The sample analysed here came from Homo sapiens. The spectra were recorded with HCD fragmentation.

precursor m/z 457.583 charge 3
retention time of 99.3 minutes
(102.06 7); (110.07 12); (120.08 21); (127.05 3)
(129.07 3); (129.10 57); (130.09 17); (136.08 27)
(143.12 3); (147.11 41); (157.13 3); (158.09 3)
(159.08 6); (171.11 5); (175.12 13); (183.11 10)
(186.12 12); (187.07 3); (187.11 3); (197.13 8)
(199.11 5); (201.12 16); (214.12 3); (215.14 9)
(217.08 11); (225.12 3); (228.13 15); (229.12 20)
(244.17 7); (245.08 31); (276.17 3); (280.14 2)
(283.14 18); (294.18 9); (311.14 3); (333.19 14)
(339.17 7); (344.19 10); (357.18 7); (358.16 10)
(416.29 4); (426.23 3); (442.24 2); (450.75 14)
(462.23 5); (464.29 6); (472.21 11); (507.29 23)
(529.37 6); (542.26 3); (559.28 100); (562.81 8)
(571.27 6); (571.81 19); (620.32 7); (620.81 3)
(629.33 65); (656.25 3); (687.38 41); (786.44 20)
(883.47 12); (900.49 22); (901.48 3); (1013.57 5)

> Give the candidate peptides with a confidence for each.
IDELNVKPEGTR 99%

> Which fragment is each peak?
y1 (175.12) | y2 (276.17) | y3 (333.19) | y4 (462.23) | y5 (559.28) | y5^2 (280.14) | y6 (687.38) | y6^2 (344.19) | y7 (786.44) | y8 (900.49) | y8^2 (450.75) | y9 (1013.57) | y9^2 (507.29) | y10^2 (571.81) | y11^2 (629.33) | b2 (229.12) | b3 (358.16) | y1-NH3 (158.09) | y5-NH3 (542.26) | y8-NH3 (883.47) | y8-NH3^2 (442.24) | y10-H2O^2 (562.81) | y11-H2O^2 (620.32) | y11-NH3^2 (620.81) | a2 (201.12) | int GT (159.08) | int NV-CO (186.12) | int EG (187.07) | int NV (214.12) | int DE-CO (217.08) | int LN (228.13) | int DE (245.08) | int ELN-H2O (339.17) | int ELN (357.18) | int DELN (472.21) | E immonium (102.06)

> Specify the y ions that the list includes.
y1, y2, y3, y4, y5, y6, y7, y8, y9, y10 and y11.

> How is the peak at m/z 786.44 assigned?
The annotation at m/z 786.44 is y7, which stands for the last 7 residues (VKPEGTR), charge 1+.